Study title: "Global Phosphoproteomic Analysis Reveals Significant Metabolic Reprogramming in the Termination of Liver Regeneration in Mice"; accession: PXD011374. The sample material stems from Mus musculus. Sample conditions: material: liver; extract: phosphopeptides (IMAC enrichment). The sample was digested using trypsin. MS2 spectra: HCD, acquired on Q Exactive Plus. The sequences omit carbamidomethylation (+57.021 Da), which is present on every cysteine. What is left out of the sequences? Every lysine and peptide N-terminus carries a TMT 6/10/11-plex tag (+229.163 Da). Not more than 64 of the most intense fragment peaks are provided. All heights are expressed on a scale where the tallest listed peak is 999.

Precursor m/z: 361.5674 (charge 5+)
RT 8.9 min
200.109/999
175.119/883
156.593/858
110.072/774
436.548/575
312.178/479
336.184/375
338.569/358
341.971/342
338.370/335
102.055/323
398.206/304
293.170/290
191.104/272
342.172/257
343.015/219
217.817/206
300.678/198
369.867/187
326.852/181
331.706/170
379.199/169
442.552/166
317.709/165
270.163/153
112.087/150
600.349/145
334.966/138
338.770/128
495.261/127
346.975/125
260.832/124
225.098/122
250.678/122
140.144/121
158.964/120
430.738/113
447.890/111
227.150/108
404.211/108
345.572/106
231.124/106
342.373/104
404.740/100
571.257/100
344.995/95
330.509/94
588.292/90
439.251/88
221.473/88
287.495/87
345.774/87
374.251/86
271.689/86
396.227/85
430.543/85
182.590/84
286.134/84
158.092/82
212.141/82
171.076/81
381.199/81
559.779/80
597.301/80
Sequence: RRHES(ph)EEGDSHR
Chance of being right: 75%
Other possibilities: RRHESEEGDS(ph)HR (confidence 20%)
The doubt is over which residue is modified.
Observed mass: 1802.801 Da
Annotation (first sequence): 175.119 = y1, 312.178 = y2, 156.593 = y2++, 200.109 = y3++, 571.257 = y5, 286.134 = y5++, 271.689 = b2++, 227.150 = b3+++, 404.740 = b4++, 270.163 = b4+++, 158.092 = y1-NH3, 381.199 = y3-H2O, 191.104 = y3-H2O++, 331.706 = b3-NH3++, 396.227 = b4-NH3++, 439.251 = b5-H3PO4++, 341.971 = p-H3PO4^5, 225.098 = int(SH), 102.055 = imm. E, 110.072 = imm. H, 112.087 = imm. R-NH3, 342.172 = p-H3PO4^5 13C, 342.373 = p-H3PO4^5 13C2